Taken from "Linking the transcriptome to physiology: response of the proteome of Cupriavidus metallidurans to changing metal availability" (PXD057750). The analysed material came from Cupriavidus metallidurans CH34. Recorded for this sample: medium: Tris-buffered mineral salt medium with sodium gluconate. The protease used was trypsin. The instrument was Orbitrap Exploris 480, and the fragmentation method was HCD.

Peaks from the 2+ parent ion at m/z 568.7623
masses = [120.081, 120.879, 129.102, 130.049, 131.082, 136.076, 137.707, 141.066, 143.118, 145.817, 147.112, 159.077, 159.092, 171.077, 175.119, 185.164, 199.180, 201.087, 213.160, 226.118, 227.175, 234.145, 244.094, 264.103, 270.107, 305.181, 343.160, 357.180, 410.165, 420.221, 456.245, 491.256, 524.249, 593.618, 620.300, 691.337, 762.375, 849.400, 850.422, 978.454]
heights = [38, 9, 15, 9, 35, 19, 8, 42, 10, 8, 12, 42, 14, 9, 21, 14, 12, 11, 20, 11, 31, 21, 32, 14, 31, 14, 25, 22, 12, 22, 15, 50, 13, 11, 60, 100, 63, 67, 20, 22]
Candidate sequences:
1. GTESAAEAASSR 0.99
PTMs: none
Chemical formula: C43H73N15O21
Calculated monoisotopic mass: 1135.5105 Da
Precursor error: -0.4 ppm
Matched intensity: 59%
Cleavages seen: 8 of 11
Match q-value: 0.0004
Protein match: DNA-directed RNA polymerase subunit alpha (rpoA, Q1LI63)
Species: Cupriavidus metallidurans
Neutral mass: 1135.510 Da
Peptide ends: one end was not made by the enzyme
Order not shown by the fragments: G1-T2, A9-S11
Ion assignments:
a2	131.082
b2-H2O	141.066
b2	159.077
y1	175.119
int(AE)	201.087
b3-H2O	270.107
int(AAEA)	343.160
y4	420.221
y5	491.256
y6	620.300
y7	691.337
y8	762.375
y9	849.400
y10	978.454